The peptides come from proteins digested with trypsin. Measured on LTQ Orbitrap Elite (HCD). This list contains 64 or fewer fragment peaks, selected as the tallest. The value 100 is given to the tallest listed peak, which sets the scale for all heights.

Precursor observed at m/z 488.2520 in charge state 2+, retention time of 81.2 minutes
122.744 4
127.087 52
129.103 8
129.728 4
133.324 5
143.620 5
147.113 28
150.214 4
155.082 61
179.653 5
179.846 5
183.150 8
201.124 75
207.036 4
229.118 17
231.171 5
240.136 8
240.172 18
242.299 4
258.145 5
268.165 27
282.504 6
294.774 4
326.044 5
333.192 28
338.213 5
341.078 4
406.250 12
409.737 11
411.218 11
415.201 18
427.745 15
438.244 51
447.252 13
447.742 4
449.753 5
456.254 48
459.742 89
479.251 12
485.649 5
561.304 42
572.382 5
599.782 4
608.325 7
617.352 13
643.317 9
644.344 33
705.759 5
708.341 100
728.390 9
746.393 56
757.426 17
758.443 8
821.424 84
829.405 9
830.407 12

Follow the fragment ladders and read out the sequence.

The precursor is at m/z 488.2520, its charge is 2+, and its neutral mass is 974.489 Da.

Beginning at water plus a proton (19.018), read the y ions from the C-terminus:
y1 147.113: +128.095 = K
y2 333.192: +186.079 = W
y(n) 561.304: +228.112 = a gap that may be D + L/I, or E + V, or M + P (this step gives no order)
y(n) 708.341: +147.037 = M(+15.99)
y(n) 821.424: +113.083 = L/I
The whole peptide (MH+) lies 154.07 above the last y ion, matching a gap that may be G + P (this step gives no order)

Here is the b series, read from the N-terminus and starting from a proton (1.007):
b2 155.082: +154.075 = a gap that may be G + P (this step gives no order)
b3 268.165: +113.083 = L/I
b4 415.201: +147.036 = M(+15.99)
b(n) 643.317: +228.116 = a gap that may be D + L/I, or E + V (this step gives no order)
How far from the last b ion to MH+ minus water? 314.17 = a gap that may be K + W (this step gives no order)

Combined: (154.075 Da)LM[+15.9949](228.116 Da)WK. These steps give only the mass of each gap. Each L may be isoleucine.

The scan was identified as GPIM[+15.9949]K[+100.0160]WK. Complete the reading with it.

154.075 = GP (calculated 154.074)
228.116 = K[+100.0160] (calculated 228.111)
Peptide mass: 974.490 Da (calculated).

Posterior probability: 99%
Peak annotations: y1 = 147.113 | y2 = 333.192 | y3 = 561.304 | y4 = 708.341 | y5 = 821.424 | y5²⁺ = 411.218 | y6²⁺ = 459.742 | b2 = 155.082 | b3 = 268.165 | b4 = 415.201 | b5 = 643.317 | y1-H2O = 129.103 | y4-CH4SO = 644.344 | y5-CH4SO = 757.426 | y6-CH4SO²⁺ = 427.745 | a2 = 127.087 | a3 = 240.172 | p-CH4SO²⁺ = 456.254 | p-H2O²⁺ = 479.251